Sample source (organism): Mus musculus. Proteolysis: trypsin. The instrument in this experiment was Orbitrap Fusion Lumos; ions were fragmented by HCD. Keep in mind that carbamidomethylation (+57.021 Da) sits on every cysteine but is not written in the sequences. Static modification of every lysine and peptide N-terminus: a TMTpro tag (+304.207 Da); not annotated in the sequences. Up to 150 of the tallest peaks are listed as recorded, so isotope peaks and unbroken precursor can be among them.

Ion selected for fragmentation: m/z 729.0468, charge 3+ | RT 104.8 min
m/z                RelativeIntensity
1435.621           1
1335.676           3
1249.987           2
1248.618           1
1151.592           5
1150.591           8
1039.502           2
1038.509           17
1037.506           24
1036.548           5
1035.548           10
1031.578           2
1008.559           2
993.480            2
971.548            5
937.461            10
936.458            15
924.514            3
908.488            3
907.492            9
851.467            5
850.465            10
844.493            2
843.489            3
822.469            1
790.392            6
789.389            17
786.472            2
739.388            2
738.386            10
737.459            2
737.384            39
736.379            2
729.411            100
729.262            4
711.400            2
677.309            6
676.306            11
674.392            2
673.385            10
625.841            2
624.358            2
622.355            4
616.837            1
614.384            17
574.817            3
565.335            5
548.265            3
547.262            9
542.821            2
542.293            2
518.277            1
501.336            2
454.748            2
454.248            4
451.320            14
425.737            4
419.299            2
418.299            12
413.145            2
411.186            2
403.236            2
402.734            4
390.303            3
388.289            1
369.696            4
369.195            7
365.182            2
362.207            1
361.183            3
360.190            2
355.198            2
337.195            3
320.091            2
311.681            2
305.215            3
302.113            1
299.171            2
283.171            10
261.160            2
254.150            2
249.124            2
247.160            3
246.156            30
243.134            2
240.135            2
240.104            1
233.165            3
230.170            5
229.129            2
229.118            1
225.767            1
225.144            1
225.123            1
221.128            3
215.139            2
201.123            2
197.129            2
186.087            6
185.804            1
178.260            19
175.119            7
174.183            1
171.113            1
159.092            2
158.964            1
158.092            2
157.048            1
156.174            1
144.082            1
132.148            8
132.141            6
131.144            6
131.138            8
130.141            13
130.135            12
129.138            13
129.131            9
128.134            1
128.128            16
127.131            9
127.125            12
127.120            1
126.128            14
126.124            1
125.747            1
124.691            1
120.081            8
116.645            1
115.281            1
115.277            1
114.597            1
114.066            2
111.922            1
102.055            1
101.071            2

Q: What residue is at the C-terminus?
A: R = arginine.

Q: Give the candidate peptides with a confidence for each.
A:
1) LM(+15.99)GDLGQLTFLEWDAR | near certain

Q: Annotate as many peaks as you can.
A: 101.071 -> Imm-Q | 102.055 -> Imm-E | 120.081 -> Imm-F | 126.124 -> tag reporter | 126.128 -> tag reporter | 127.120 -> tag reporter | 127.125 -> tag reporter | 127.131 -> tag reporter | 128.128 -> tag reporter | 128.134 -> tag reporter | 129.131 -> tag reporter | 129.138 -> tag reporter | 130.135 -> tag reporter | 130.141 -> tag reporter | 131.138 -> tag reporter | 131.144 -> tag reporter | 132.141 -> tag reporter | 132.148 -> tag reporter | 158.092 -> y1-NH3 | 159.092 -> Imm-W | 171.113 -> internal LG | 175.119 -> y1 | 186.087 -> internal GQ | 197.129 -> internal LT-H2O | 201.123 -> internal DL-CO | 215.139 -> internal LT | 221.128 -> internal TF-CO | 225.123 -> internal LE-H2O | 229.118 -> internal DL | 229.129 -> y2-NH3 | 233.165 -> internal FL-CO | 243.134 -> internal LE | 246.156 -> y2 | 247.160 -> y2 iso1 | 249.124 -> internal TF | 261.160 -> internal FL | 299.171 -> internal LGQ | 302.113 -> internal WD | 305.215 -> intact tag | 320.091 -> internal M(+15.99)GD | 361.183 -> y3 | 362.207 -> internal LTF | 390.303 -> a1 | 418.299 -> b1 | 419.299 -> b1 iso1 | 501.336 -> b2-CH4SO | 547.262 -> y4 | 548.265 -> y4 iso1 | 565.335 -> b2 | 622.355 -> b3 | 673.385 -> b4-CH4SO | 674.392 -> b4-CH4SO iso1 | 676.306 -> y5 | 677.309 -> y5 iso1 | 737.384 -> b4 | 738.386 -> b4 iso1 | 739.388 -> b4 iso2 | 786.472 -> b5-CH4SO | 789.389 -> y6 | 790.392 -> y6 iso1 | 822.469 -> a5 | 843.489 -> b6-CH4SO | 844.493 -> b6-CH4SO iso1 | 850.465 -> b5 | 851.467 -> b5 iso1 | 907.492 -> b6 | 908.488 -> b6 iso1 | 936.458 -> y7 | 937.461 -> y7 iso1 | 971.548 -> b7-CH4SO | 1035.548 -> b7 | 1036.548 -> b7 iso1 | 1037.506 -> y8 | 1038.509 -> y8 iso1 | 1150.591 -> y9 | 1151.592 -> y9 iso1 | 1335.676 -> y11

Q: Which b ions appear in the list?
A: b1, b2, b3, b4, b5, b6 and b7.

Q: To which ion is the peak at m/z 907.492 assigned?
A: The ion observed at m/z 907.492 is b6. It represents the first 6 residues (LMGDLG), charge 1+.

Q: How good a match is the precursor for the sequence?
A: Theoretical m/z 729.0476; mass error -1.1 ppm.

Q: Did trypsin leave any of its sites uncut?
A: Count: 0.